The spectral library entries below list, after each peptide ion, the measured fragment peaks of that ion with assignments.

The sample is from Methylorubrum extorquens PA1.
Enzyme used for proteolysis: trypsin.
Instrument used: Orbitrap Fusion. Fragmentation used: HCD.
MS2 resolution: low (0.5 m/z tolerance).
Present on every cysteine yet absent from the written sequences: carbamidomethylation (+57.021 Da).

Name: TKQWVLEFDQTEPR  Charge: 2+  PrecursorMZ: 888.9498
129.18 (rel. int. 51)
136.18 (rel. int. 19)
175.12 (rel. int. 22) "y1"
199.11 (rel. int. 15)
212.05 (rel. int. 15)
226.15 (rel. int. 17)
230.19 (rel. int. 62) "b2"
237.14 (rel. int. 19)
272.21 (rel. int. 76) "y2"
301.21 (rel. int. 24)
314.23 (rel. int. 15)
315.27 (rel. int. 33)
355.22 (rel. int. 31)
358.21 (rel. int. 63) "b3"
359.11 (rel. int. 19) "b3 isotope"
414.28 (rel. int. 17)
427.38 (rel. int. 15)
453.52 (rel. int. 17)
471.15 (rel. int. 28)
499.56 (rel. int. 18)
517.32 (rel. int. 15)
527.24 (rel. int. 15) "b4-NH3"
544.42 (rel. int. 33) "b4"
545.41 (rel. int. 23)
570.52 (rel. int. 15)
576.32 (rel. int. 19)
597.31 (rel. int. 15)
609.49 (rel. int. 15)
615.31 (rel. int. 16)
630.34 (rel. int. 18) "y5"
631.21 (rel. int. 18)
643.51 (rel. int. 41) "b5"
647.60 (rel. int. 16)
658.45 (rel. int. 14)
673.68 (rel. int. 21)
696.47 (rel. int. 16)
697.54 (rel. int. 22)
702.72 (rel. int. 22)
715.69 (rel. int. 20)
717.56 (rel. int. 20)
745.57 (rel. int. 32) "y6"
756.65 (rel. int. 21) "b6"
757.71 (rel. int. 35)
765.64 (rel. int. 47)
867.65 (rel. int. 23) "b7-H2O"
870.58 (rel. int. 16)
879.77 (rel. int. 19)
880.63 (rel. int. 41)
885.61 (rel. int. 22) "b7"
892.54 (rel. int. 49) "y7"
969.24 (rel. int. 39)
1004.70 (rel. int. 14) "a8 or y8-NH3"
1020.01 (rel. int. 22)
1021.61 (rel. int. 77) "y8"
1022.66 (rel. int. 21) "y8 isotope"
1032.81 (rel. int. 16) "b8"
1048.70 (rel. int. 27)
1134.73 (rel. int. 100) "y9"
1135.72 (rel. int. 23) "y9 isotope"
1233.80 (rel. int. 55) "y10"
1234.77 (rel. int. 17) "y10 isotope"
1419.89 (rel. int. 34) "y11"
1505.84 (rel. int. 16) "b12"
1548.00 (rel. int. 16) "y12"
Chance of being right: 0.99

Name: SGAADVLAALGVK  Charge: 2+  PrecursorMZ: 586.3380
129.16 (rel. int. 9) "y1-H2O"
143.05 (rel. int. 7)
145.11 (rel. int. 34) "b2"
147.16 (rel. int. 6) "y1"
171.06 (rel. int. 21)
175.13 (rel. int. 4)
185.16 (rel. int. 4)
187.03 (rel. int. 6)
198.18 (rel. int. 4) "b3-H2O"
207.19 (rel. int. 4)
213.14 (rel. int. 6)
216.08 (rel. int. 97) "b3"
218.31 (rel. int. 5)
242.15 (rel. int. 5)
256.13 (rel. int. 5)
257.11 (rel. int. 7)
258.14 (rel. int. 10)
259.08 (rel. int. 9)
269.22 (rel. int. 5) "b4-H2O"
271.39 (rel. int. 4)
287.24 (rel. int. 14) "b4"
303.26 (rel. int. 20) "y3"
313.27 (rel. int. 11)
331.12 (rel. int. 5)
341.30 (rel. int. 6)
356.22 (rel. int. 10)
384.22 (rel. int. 31) "b5-H2O"
396.24 (rel. int. 5)
398.33 (rel. int. 5) "y4-H2O"
402.13 (rel. int. 23) "b5"
412.24 (rel. int. 12)
413.20 (rel. int. 4)
416.43 (rel. int. 16) "y4"
425.44 (rel. int. 4)
428.28 (rel. int. 4)
456.15 (rel. int. 8)
473.31 (rel. int. 6) "a6"
481.34 (rel. int. 5)
487.34 (rel. int. 22) "y5"
497.41 (rel. int. 5)
501.36 (rel. int. 24) "b6"
506.27 (rel. int. 4)
519.27 (rel. int. 4)
525.38 (rel. int. 8)
538.60 (rel. int. 4)
555.31 (rel. int. 4)
558.45 (rel. int. 64) "y6"
559.29 (rel. int. 5) "y6 isotope"
582.63 (rel. int. 5)
592.17 (rel. int. 4)
596.41 (rel. int. 6) "b7-H2O"
612.40 (rel. int. 4)
622.44 (rel. int. 6)
666.83 (rel. int. 4)
668.60 (rel. int. 4)
671.61 (rel. int. 100) "y7"
672.59 (rel. int. 11) "y7 isotope"
770.66 (rel. int. 35) "y8"
771.42 (rel. int. 4)
885.68 (rel. int. 55) "y9"
886.75 (rel. int. 10) "y9 isotope"
915.22 (rel. int. 4)
956.75 (rel. int. 36) "y10"
957.56 (rel. int. 9) "y10 isotope"
Chance of being right: 0.99

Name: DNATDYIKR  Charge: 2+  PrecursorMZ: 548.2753
136.09 (rel. int. 13) "imm Y"
175.15 (rel. int. 53) "y1"
185.12 (rel. int. 16)
187.14 (rel. int. 12)
195.16 (rel. int. 9)
197.14 (rel. int. 7)
202.17 (rel. int. 14) "a2"
209.21 (rel. int. 9)
212.01 (rel. int. 14) "b2-H2O"
230.07 (rel. int. 70) "b2"
230.78 (rel. int. 12)
237.20 (rel. int. 7)
238.26 (rel. int. 7)
270.23 (rel. int. 6)
284.19 (rel. int. 8) "b3-NH3"
301.19 (rel. int. 18) "b3"
303.14 (rel. int. 14) "y2"
318.29 (rel. int. 8)
339.24 (rel. int. 12)
343.23 (rel. int. 17)
354.45 (rel. int. 27)
362.46 (rel. int. 8)
367.25 (rel. int. 6)
383.46 (rel. int. 6)
385.18 (rel. int. 6) "b4-NH3"
398.59 (rel. int. 21)
402.26 (rel. int. 9) "b4"
416.28 (rel. int. 12) "y3"
424.78 (rel. int. 30)
431.54 (rel. int. 13)
434.23 (rel. int. 25)
435.89 (rel. int. 8)
473.42 (rel. int. 38)
482.42 (rel. int. 30)
487.28 (rel. int. 9)
488.49 (rel. int. 7)
489.87 (rel. int. 9)
490.95 (rel. int. 33) "y8^2"
495.42 (rel. int. 7)
496.40 (rel. int. 22)
504.32 (rel. int. 8)
527.47 (rel. int. 14)
530.87 (rel. int. 30)
536.50 (rel. int. 6)
539.70 (rel. int. 100) "precursor-H2O^2"
540.49 (rel. int. 19)
579.49 (rel. int. 49) "y4"
581.40 (rel. int. 7)
645.07 (rel. int. 8)
649.94 (rel. int. 7)
659.48 (rel. int. 6)
677.50 (rel. int. 7) "y5-NH3"
687.20 (rel. int. 8)
694.56 (rel. int. 76) "y5"
707.86 (rel. int. 19)
742.46 (rel. int. 7)
759.33 (rel. int. 17)
777.66 (rel. int. 13)
795.51 (rel. int. 81) "y6"
796.27 (rel. int. 12)
796.88 (rel. int. 14)
805.54 (rel. int. 7)
858.54 (rel. int. 14)
866.72 (rel. int. 47) "y7"
Chance of being right: 0.99

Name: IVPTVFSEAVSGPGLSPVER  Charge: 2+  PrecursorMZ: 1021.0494
175.01 (rel. int. 20) "y1"
181.05 (rel. int. 25)
185.08 (rel. int. 13)
199.10 (rel. int. 16)
201.13 (rel. int. 10)
213.14 (rel. int. 10) "b2"
242.17 (rel. int. 9)
280.20 (rel. int. 32)
298.25 (rel. int. 21)
299.11 (rel. int. 9)
304.10 (rel. int. 22) "y2"
341.28 (rel. int. 8)
380.37 (rel. int. 9)
393.34 (rel. int. 10) "b4-H2O"
401.51 (rel. int. 9)
411.38 (rel. int. 13) "b4"
417.38 (rel. int. 10)
459.28 (rel. int. 8)
483.31 (rel. int. 10) "y4-NH3"
492.60 (rel. int. 14) "b5-H2O"
500.36 (rel. int. 69) "y4"
510.47 (rel. int. 8) "b5"
531.55 (rel. int. 9)
534.33 (rel. int. 8)
554.38 (rel. int. 12)
587.45 (rel. int. 81) "y5"
679.59 (rel. int. 8)
680.41 (rel. int. 9)
714.66 (rel. int. 14)
732.48 (rel. int. 13)
816.59 (rel. int. 9)
831.43 (rel. int. 29)
853.92 (rel. int. 10)
854.66 (rel. int. 45) "y8"
855.63 (rel. int. 8)
858.44 (rel. int. 9)
897.35 (rel. int. 12)
906.15 (rel. int. 29)
906.82 (rel. int. 9)
911.65 (rel. int. 100) "y9"
912.73 (rel. int. 19) "y9 isotope"
915.20 (rel. int. 75) "y18^2"
940.82 (rel. int. 22)
942.66 (rel. int. 9)
944.72 (rel. int. 22) "b9"
982.99 (rel. int. 9)
986.03 (rel. int. 12)
998.73 (rel. int. 97) "y10"
999.69 (rel. int. 12) "y10 isotope"
1010.66 (rel. int. 8)
1014.69 (rel. int. 11)
1016.94 (rel. int. 8)
1043.81 (rel. int. 10) "b10"
1077.72 (rel. int. 12)
1097.74 (rel. int. 21) "y11"
1112.79 (rel. int. 12) "b11-H2O"
1147.31 (rel. int. 13)
1168.90 (rel. int. 23) "y12"
1169.83 (rel. int. 13)
1224.32 (rel. int. 10)
1297.86 (rel. int. 8) "y13"
1298.60 (rel. int. 8)
1384.81 (rel. int. 17) "y14"
1531.94 (rel. int. 19) "y15"
Chance of being right: 0.99

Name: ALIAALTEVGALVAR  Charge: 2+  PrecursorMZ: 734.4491
129.01 (rel. int. 8)
130.07 (rel. int. 7)
136.13 (rel. int. 9)
157.35 (rel. int. 6)
175.14 (rel. int. 7) "y1"
185.07 (rel. int. 39) "b2"
199.13 (rel. int. 7)
212.35 (rel. int. 6)
227.51 (rel. int. 7)
253.28 (rel. int. 6)
256.17 (rel. int. 17)
298.31 (rel. int. 27) "b3"
299.19 (rel. int. 8)
327.34 (rel. int. 56) "y3-H2O"
328.23 (rel. int. 7)
332.46 (rel. int. 9)
336.61 (rel. int. 7)
341.32 (rel. int. 12) "a4"
345.32 (rel. int. 21) "y3"
369.35 (rel. int. 26) "b4"
395.50 (rel. int. 8)
398.91 (rel. int. 15)
412.39 (rel. int. 13) "a5"
437.52 (rel. int. 8)
440.40 (rel. int. 62) "b5"
458.44 (rel. int. 17) "y4"
482.37 (rel. int. 14)
490.11 (rel. int. 10)
505.20 (rel. int. 10)
529.35 (rel. int. 19) "y5"
539.35 (rel. int. 8)
553.34 (rel. int. 9) "b6"
581.46 (rel. int. 7)
586.39 (rel. int. 64) "y6"
592.75 (rel. int. 8)
601.50 (rel. int. 6)
618.89 (rel. int. 6)
619.96 (rel. int. 6)
637.50 (rel. int. 8)
653.62 (rel. int. 8)
655.32 (rel. int. 12)
685.64 (rel. int. 22) "y7"
686.59 (rel. int. 8) "y7 isotope"
694.58 (rel. int. 8)
702.36 (rel. int. 9)
713.55 (rel. int. 9)
719.56 (rel. int. 8)
725.56 (rel. int. 16) "precursor-H2O^2"
730.15 (rel. int. 10)
761.42 (rel. int. 7)
765.55 (rel. int. 16) "b8-H2O"
814.70 (rel. int. 49) "y8"
815.75 (rel. int. 16) "y8 isotope"
818.62 (rel. int. 8)
879.45 (rel. int. 10)
915.78 (rel. int. 100) "y9"
979.44 (rel. int. 12)
1010.75 (rel. int. 11) "b11"
1028.96 (rel. int. 36) "y10"
1029.73 (rel. int. 16)
1036.75 (rel. int. 12)
1099.73 (rel. int. 20) "y11"
1100.80 (rel. int. 17) "y11 isotope"
1170.79 (rel. int. 13) "y12"
Chance of being right: 0.99

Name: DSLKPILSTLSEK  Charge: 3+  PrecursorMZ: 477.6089
115.01 (rel. int. 12)
120.07 (rel. int. 18)
129.12 (rel. int. 82) "y1-H2O"
130.17 (rel. int. 39)
143.08 (rel. int. 19)
147.13 (rel. int. 20) "y1"
171.05 (rel. int. 13)
175.00 (rel. int. 38) "a2"
183.14 (rel. int. 16)
187.17 (rel. int. 12)
197.22 (rel. int. 13)
203.16 (rel. int. 25) "b2"
211.24 (rel. int. 12)
215.02 (rel. int. 11)
221.15 (rel. int. 22)
230.94 (rel. int. 10)
242.23 (rel. int. 10)
258.17 (rel. int. 9)
276.21 (rel. int. 13) "y2"
280.30 (rel. int. 20)
284.19 (rel. int. 16)
298.21 (rel. int. 12) "b3-H2O"
301.98 (rel. int. 12)
304.89 (rel. int. 26)
311.32 (rel. int. 12)
313.63 (rel. int. 28)
314.93 (rel. int. 13)
316.19 (rel. int. 14) "b3"
323.95 (rel. int. 30) "y6-H2O^2"
327.91 (rel. int. 10) "b6^2"
339.42 (rel. int. 28)
348.36 (rel. int. 9)
363.27 (rel. int. 68) "y3"
364.20 (rel. int. 11) "y3 isotope"
367.40 (rel. int. 20)
391.58 (rel. int. 11)
407.32 (rel. int. 15)
424.43 (rel. int. 10)
452.36 (rel. int. 16)
455.94 (rel. int. 18)
460.13 (rel. int. 14)
470.89 (rel. int. 9)
481.17 (rel. int. 10)
494.44 (rel. int. 17) "y9^2"
523.02 (rel. int. 25)
539.23 (rel. int. 14)
540.25 (rel. int. 9)
541.26 (rel. int. 21) "b5"
558.67 (rel. int. 10) "y10^2"
577.41 (rel. int. 38) "y5"
578.43 (rel. int. 10)
611.56 (rel. int. 33)
628.49 (rel. int. 22)
634.60 (rel. int. 12)
636.59 (rel. int. 12)
654.58 (rel. int. 100) "b6"
655.49 (rel. int. 31) "b6 isotope"
664.51 (rel. int. 76) "y6"
665.36 (rel. int. 49)
706.51 (rel. int. 15)
730.72 (rel. int. 12)
741.51 (rel. int. 10)
767.50 (rel. int. 13) "b7"
987.73 (rel. int. 10) "y9"
Chance of being right: 0.99